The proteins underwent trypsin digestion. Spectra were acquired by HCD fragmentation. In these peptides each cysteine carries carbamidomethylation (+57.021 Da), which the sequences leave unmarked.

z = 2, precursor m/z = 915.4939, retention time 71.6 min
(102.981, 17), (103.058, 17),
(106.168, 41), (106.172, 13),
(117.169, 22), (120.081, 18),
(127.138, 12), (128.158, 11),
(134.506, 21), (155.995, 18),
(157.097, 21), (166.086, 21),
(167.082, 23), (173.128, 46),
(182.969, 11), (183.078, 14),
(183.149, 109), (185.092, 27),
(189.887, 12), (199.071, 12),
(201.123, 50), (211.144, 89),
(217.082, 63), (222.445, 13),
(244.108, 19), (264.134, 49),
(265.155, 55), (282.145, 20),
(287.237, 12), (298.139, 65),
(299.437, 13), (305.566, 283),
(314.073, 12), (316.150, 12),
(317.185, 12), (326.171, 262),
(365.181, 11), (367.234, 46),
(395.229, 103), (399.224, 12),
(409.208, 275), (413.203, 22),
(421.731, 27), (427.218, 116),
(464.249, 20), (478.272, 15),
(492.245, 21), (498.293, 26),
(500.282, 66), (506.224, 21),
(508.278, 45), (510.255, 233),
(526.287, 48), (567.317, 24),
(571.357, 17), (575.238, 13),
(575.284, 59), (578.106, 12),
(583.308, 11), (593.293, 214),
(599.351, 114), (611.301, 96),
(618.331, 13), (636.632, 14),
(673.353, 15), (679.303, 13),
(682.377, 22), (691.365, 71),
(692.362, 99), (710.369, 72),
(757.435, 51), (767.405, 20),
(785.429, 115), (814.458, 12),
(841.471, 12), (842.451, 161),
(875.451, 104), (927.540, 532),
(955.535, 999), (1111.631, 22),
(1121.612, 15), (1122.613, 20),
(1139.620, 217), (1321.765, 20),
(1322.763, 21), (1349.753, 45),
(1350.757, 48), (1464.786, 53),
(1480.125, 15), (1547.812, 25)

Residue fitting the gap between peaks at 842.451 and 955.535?
The step is 113.084; leucine or isoleucine (L/I) has residue mass 113.084 and matches it.

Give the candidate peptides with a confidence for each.
RITEVWGIPSPIDTVF (confidence 99%)

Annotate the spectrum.
120.081 is imm(F), 166.086 is y1, 264.134 is internal-PSP-H2O, 265.155 is y2, 282.145 is internal-PSP, 298.139 is internal-DTV-H2O, 316.150 is internal-DTV, 326.171 is internal-PID, 395.229 is internal-IPSP, 413.203 is internal-SPID, 427.218 is internal-PIDT, 478.272 is b8^2, 500.282 is b4, 510.255 is internal-PSPID, 526.287 is internal-PIDTV, 571.357 is a5, 599.351 is b5, 611.301 is internal-PSPIDT, 673.353 is y6-H2O, 691.365 is y6, 757.435 is a6, 785.429 is b6, 814.458 is a7, 842.451 is b7, 875.451 is y8, 927.540 is a8, 955.535 is b8, 1111.631 is a10, 1121.612 is b10-H2O, 1122.613 is b10-H2O isotope, 1139.620 is b10, 1321.765 is a12, 1322.763 is a12 isotope, 1349.753 is b12, 1350.757 is b12 isotope, 1464.786 is b13, 1547.812 is b14-H2O

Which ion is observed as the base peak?
The identity of the m/z 955.535 peak is b8: the first 8 residues (RITEVWGI), charge 1+.

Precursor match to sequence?
Theoretical m/z 915.4934; mass error +0.5 ppm.